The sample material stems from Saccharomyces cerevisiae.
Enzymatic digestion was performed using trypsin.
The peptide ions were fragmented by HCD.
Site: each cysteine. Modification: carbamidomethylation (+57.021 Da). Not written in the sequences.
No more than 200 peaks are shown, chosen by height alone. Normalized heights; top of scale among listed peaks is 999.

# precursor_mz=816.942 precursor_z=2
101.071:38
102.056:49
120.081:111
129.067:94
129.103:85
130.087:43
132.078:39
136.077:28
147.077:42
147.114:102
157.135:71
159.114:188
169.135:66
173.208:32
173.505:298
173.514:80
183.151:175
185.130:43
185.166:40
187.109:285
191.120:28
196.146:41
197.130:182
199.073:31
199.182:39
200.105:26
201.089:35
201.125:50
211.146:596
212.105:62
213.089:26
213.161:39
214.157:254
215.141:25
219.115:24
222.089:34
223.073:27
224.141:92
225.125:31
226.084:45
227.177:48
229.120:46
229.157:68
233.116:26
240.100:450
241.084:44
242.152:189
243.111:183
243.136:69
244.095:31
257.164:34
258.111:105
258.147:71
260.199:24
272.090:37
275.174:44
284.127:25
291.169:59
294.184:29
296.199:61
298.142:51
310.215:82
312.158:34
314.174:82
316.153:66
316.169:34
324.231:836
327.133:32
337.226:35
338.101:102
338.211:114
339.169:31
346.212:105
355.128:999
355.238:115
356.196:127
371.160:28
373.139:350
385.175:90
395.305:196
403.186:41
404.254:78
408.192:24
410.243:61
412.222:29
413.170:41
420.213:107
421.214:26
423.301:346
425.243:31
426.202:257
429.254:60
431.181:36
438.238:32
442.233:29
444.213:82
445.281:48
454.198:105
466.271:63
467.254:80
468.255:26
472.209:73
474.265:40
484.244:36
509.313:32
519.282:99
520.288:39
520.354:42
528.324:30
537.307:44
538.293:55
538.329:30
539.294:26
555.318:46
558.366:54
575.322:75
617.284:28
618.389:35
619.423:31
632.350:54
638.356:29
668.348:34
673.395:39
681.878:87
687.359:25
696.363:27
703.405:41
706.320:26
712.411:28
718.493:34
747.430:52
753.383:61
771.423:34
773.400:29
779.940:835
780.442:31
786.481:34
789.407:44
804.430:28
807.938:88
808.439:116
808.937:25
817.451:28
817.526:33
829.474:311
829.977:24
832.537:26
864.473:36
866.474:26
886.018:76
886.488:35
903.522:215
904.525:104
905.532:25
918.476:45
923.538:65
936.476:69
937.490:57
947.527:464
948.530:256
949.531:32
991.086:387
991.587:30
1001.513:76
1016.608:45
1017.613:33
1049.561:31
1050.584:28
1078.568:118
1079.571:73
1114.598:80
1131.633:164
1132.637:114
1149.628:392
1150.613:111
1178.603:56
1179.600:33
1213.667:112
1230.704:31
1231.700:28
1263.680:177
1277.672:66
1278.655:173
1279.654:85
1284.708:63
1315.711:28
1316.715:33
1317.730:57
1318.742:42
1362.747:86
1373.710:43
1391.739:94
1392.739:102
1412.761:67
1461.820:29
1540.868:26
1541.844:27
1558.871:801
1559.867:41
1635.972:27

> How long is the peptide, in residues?
Residues: 15.

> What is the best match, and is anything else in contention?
{"QLIEAMPFAIVGSEK": "confident"}

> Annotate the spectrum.
  101.07 a1
  102.06 immonium E
  120.08 immonium F
  129.10 y1-H2O
  130.09 y1-NH3
  147.11 y1
  214.16 a2
  224.14 b2-H2O
  225.13 b2-NH3
  242.15 b2
  258.15 y2-H2O
  337.23 b3-H2O
  338.21 b3-NH3
  355.24 b3
  403.19 y4-NH3
  420.21 y4
  421.21 y4 13C
  466.27 b4-H2O
  467.25 b4-NH3
  468.26 b4-NH3 13C
  474.27 y9++
  519.28 y5
  520.29 y5 13C
  537.31 b5-H2O
  538.29 b5-NH3
  539.29 b5-NH3 13C
  555.32 b5
  668.35 b6-H2O
  687.36 y13-H2O++
  696.36 y13++
  703.41 y7
  807.94 p-H2O++
  808.44 p-NH3++
  808.94 p-NH3++ 13C
  947.53 y9
  948.53 y9 13C
  949.53 y9 13C2
  1001.51 b9
  1078.57 y10
  1079.57 y10 13C
  1114.60 b10
  1213.67 b11
  1278.66 y12
  1279.65 y12 13C
  1373.71 y13-H2O
  1391.74 y13
  1392.74 y13 13C

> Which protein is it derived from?
Cell division control protein 12 (CDC12, P32468), residues 236 to 250.

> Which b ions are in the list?
b2, b3, b5, b9, b10 and b11.